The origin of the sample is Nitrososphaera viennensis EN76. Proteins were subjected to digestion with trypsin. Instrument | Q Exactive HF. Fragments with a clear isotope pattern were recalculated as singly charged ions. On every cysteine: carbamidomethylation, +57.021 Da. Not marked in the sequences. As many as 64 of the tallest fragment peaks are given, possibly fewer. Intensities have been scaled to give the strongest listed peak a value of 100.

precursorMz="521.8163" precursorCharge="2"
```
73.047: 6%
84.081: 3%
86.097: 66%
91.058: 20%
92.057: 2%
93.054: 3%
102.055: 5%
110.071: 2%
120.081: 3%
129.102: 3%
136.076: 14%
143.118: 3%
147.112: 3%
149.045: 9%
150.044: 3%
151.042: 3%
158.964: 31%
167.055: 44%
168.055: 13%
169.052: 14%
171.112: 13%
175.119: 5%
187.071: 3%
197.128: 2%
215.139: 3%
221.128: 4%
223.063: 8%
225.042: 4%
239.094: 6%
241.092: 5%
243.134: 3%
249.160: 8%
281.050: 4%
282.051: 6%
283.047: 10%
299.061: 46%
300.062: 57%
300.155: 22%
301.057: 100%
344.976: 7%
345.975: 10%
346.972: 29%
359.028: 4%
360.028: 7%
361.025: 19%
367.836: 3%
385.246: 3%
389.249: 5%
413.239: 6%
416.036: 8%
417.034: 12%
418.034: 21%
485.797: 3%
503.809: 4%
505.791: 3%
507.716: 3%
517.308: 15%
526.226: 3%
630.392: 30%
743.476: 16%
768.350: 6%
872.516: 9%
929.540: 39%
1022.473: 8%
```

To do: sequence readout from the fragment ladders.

The precursor sits at m/z 521.8163 with charge 2+, so the neutral mass is 1041.618 Da.

y series, read from the C-terminus, starting from water plus a proton (19.018):
y1 175.119: +156.101 = R
y3 389.249: +214.130 = a gap, perhaps L/I + T
y4 517.308: +128.059 = Q
y5 630.392: +113.084 = L/I
y6 743.476: +113.084 = L/I
y7 872.516: +129.040 = E
y8 929.540: +57.024 = G
Mass difference, last y ion to MH+: 113.09 = L/I

b ions read from the N-terminal end; the starting point is a proton (1.007):
b2 171.112: +170.105 = a gap, perhaps A + V, or G + L/I
b3 300.155: +129.043 = E
b4 413.239: +113.084 = L/I

Partial sequence: LGELLQ[gap 214.130]R. I and L are not distinguished.

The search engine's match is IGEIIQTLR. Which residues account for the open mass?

TL weighs 214.132, for the gap of 214.130.
Whole peptide: calculated 1041.618 Da, measured 1041.618.

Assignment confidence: near certain
Labelled peaks:
86.097 imm. L/I
929.540 y8
630.392 y5
300.155 b3
743.476 y6
517.308 y4
171.112 b2
872.516 y7
413.239 b4
102.055 imm. E
175.119 y1
389.249 y3
143.118 a2
385.246 a4